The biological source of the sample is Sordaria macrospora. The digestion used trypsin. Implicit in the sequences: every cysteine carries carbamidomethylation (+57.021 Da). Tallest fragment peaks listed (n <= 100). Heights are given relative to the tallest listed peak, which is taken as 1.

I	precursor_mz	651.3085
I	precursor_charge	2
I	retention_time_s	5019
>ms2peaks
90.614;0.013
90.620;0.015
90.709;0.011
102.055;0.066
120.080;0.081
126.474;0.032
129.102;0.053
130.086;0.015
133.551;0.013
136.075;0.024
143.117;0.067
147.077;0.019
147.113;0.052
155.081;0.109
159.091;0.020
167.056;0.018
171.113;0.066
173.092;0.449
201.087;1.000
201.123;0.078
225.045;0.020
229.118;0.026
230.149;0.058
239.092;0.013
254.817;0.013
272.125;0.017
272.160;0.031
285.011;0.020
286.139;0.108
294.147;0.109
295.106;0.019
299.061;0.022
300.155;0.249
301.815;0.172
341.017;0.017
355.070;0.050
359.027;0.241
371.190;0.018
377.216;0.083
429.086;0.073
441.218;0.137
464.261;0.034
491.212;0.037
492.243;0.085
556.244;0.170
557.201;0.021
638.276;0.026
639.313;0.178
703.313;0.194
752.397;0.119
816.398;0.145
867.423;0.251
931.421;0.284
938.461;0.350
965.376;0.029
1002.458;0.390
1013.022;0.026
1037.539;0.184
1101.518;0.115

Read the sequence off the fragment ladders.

The precursor at m/z 651.3085 with charge 2+ has a neutral mass of 1300.602 Da.

y ladder, starting at 19.018 for water plus a proton, read from the C-terminus:
y1 147.113: +128.095 = K
y2 294.147: +147.034 = M(+15.99)
y3 441.218: +147.071 = F
y4 556.244: +115.026 = D
y5 703.313: +147.069 = F
y6 816.398: +113.085 = L/I
y7 931.421: +115.023 = D
y8 1002.458: +71.037 = A
y9 1101.518: +99.060 = V
Step from the last y ion to MH+: 200.09 = possibly A + E (order not shown)

Take a proton (1.007) as the start and read the b series from the N-terminus:
b2 201.087: +200.080 = possibly A + E (order not shown)
b3 300.155: +99.068 = V
b4 371.190: +71.035 = A

The steps fix {200.080}VADLFDFM(+15.99)K, where a mass stands for residues that they leave open. Each L may be isoleucine.

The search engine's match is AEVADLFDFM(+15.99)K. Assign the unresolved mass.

200.080 = AE (calculated 200.080)
Calculated mass 1300.601 Da; observed 1300.602 Da.

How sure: 0.99
Peak labels:
* 102.055 = imm E
* 120.080 = imm F
* 129.102 = y1-H2O
* 130.086 = y1-NH3
* 143.117 = internal VA-CO
* 147.113 = y1
* 171.113 = internal VA
* 173.092 = a2
* 201.087 = b2
* 201.123 = internal EV-CO
* 229.118 = internal EV
* 230.149 = y2-CH4SO
* 272.160 = a3
* 286.139 = internal VAD
* 294.147 = y2
* 300.155 = b3
* 371.190 = b4
* 377.216 = y3-CH4SO
* 441.218 = y3
* 491.212 = internal DLFD
* 492.243 = y4-CH4SO
* 556.244 = y4
* 639.313 = y5-CH4SO
* 703.313 = y5
* 752.397 = y6-CH4SO
* 816.398 = y6
* 867.423 = y7-CH4SO
* 931.421 = y7
* 938.461 = y8-CH4SO
* 1002.458 = y8
* 1101.518 = y9